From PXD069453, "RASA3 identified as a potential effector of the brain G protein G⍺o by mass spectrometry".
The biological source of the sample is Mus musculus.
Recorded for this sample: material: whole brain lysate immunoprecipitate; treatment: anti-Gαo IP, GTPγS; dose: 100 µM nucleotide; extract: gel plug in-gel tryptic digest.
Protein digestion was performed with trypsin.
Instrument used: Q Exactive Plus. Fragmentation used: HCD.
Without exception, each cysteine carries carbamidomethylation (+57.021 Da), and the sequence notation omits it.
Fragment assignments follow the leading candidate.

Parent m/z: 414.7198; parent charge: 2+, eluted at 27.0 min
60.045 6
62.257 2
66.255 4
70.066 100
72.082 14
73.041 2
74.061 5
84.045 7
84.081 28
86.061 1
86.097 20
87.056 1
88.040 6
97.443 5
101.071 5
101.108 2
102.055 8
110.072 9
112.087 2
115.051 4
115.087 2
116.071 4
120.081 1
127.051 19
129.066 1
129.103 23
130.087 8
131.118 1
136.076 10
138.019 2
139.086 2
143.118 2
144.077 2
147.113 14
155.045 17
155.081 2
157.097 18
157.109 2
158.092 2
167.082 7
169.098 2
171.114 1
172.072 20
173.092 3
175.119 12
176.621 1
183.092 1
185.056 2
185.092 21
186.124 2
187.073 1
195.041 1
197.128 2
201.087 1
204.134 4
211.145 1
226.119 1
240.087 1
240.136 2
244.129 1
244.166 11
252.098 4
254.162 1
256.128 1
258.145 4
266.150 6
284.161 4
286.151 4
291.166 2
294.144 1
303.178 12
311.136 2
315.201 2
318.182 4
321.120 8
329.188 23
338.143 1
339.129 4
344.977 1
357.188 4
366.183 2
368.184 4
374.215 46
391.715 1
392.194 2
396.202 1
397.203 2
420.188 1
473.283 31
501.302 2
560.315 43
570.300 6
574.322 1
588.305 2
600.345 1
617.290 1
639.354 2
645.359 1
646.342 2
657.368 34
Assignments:
y1: 175.119
y3: 303.178
y4: 374.215
y5: 473.283
y6: 560.315
y7: 657.368
y7 2+: 329.188
b2: 172.072
y1-H2O: 157.109
y1-NH3: 158.092
y3-NH3: 286.151
y4-NH3: 357.188
y7-H2O: 639.354
b2-NH3: 155.045
b3-NH3: 252.098
b4-H2O: 338.143
b4-NH3: 339.129
a2: 144.077
int AG-CO: 101.071
int AG: 129.066
int VA-CO: 143.118
int PS-CO: 157.097
int PS-H2O: 167.082
int VA: 171.114
int PS: 185.092
int SVA-H2O: 240.136
int SVA: 258.145
int PSV-H2O: 266.150
int PSV: 284.161
immonium S: 60.045
immonium P: 70.066
immonium V: 72.082
immonium N: 87.056
immonium R-NH3: 112.087
Interpretation: GNPSVAGAR [99%]
Mods: none
Matched intensity: 62%
Cleavages seen: 6 of 8
Protein: MAP6 domain-containing protein 1 (Map6d1, Q14BB9)
Position in protein: 50-58
Organism: Mus musculus
Precursor neutral mass: 827.425 Da
Residues the ladder does not order: G1-N2, G7-A8